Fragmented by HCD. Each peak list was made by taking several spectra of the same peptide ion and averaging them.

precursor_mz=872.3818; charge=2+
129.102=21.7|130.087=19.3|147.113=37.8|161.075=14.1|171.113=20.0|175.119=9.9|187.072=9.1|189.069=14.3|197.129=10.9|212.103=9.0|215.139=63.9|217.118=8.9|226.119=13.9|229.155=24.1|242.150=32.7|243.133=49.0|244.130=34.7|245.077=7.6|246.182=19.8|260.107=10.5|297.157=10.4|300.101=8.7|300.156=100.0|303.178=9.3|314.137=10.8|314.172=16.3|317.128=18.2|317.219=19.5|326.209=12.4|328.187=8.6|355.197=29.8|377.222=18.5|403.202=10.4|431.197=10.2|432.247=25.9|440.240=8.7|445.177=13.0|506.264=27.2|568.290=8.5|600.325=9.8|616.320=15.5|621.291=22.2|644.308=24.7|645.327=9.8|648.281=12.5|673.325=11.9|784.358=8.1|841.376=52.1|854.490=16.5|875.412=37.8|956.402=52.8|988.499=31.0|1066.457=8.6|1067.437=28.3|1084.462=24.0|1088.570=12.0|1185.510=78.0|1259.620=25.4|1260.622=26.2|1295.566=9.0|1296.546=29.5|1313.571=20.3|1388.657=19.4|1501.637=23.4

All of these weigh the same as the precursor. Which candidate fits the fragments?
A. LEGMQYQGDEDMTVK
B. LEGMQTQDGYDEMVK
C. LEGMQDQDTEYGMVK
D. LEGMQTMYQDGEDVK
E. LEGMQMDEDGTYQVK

It is B, LEGMQTQDGYDEMVK.

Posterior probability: 99%
Fragment annotation:
ion	m/z
y1	147.113
y2	246.182
y3	377.222
y4	506.264
y5	621.291
y6	784.358
y7	841.376
y8	956.402
y9	1084.462
y10	1185.510
y11	1313.571
y13	1501.637
b2	243.133
b3	300.156
b4	431.197
y1-H2O	129.102
y1-NH3	130.087
y2-NH3	229.155
y9-H2O	1066.457
y9-NH3	1067.437
y11-H2O	1295.566
y11-NH3	1296.546
y11-H2O(2+)	648.281
a2	215.139
a4	403.202
int(GM-CO)	161.075
int(EG)	187.072
int(GM)	189.069
int(DE)	245.077
int(MQ)	260.107
int(GMQ)	317.128